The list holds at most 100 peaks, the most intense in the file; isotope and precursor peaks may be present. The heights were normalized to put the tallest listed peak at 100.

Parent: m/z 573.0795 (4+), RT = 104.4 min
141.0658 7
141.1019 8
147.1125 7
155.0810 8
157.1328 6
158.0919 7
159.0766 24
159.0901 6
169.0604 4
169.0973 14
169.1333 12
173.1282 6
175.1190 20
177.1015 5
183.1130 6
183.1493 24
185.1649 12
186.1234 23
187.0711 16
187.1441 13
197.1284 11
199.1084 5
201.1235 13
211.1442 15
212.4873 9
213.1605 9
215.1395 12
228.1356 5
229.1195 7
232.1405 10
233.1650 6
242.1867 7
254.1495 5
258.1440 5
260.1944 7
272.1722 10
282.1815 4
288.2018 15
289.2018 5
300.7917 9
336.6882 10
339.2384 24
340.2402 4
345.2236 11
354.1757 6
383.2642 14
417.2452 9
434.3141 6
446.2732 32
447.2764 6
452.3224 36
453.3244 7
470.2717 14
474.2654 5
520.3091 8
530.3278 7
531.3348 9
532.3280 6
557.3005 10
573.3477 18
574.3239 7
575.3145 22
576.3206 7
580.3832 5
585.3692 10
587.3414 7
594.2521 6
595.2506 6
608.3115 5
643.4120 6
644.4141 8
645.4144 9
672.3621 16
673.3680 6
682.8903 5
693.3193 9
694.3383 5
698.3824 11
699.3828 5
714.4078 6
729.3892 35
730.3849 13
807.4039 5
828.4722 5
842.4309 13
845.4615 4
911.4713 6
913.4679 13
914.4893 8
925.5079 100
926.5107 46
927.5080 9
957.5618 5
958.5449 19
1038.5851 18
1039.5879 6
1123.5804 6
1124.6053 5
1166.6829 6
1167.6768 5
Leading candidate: GQK(cam)VLDSGAPIKIPVGPETLGR (weak); or (cam)-GQKVLDSGAPIKIPVGPETLGR (very weak)
The doubt is over which residue is modified.
Observed mass: 2288.289 Da
Fragment annotation (best match):
- a2, 158.0919
- b2-NH3, 169.0604
- y1, 175.1190
- b3-H2O²⁺, 177.1015
- y2, 232.1405
- internal-PVG, 254.1495
- internal-API, 282.1815
- y6²⁺, 336.6882
- internal-PIK, 339.2384
- internal-PIK+i, 340.2402
- y3, 345.2236
- b3-NH3, 354.1757
- y4, 446.2732
- y4+i, 447.2764
- internal-PIKI, 452.3224
- internal-PIKI+i, 453.3244
- b4, 470.2717
- y5-H2O, 557.3005
- y5, 575.3145
- y5+i, 576.3206
- y6, 672.3621
- y6+i, 673.3680
- b13²⁺, 682.8903
- b6, 698.3824
- b6+i, 699.3828
- y7, 729.3892
- y8, 828.4722
- b8, 842.4309
- y17-NH3²⁺, 845.4615
- b9, 913.4679
- y9, 925.5079
- y9+i, 926.5107
- y9+2i, 927.5080
- y10, 1038.5851
- y10+i, 1039.5879
- y11, 1166.6829
- y11+i, 1167.6768

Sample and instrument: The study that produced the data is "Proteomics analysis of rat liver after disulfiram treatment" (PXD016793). The biological source of the sample is Rattus norvegicus. Enzyme used for proteolysis: trypsin. Acquisition details: instrument Q Exactive, fragmentation HCD.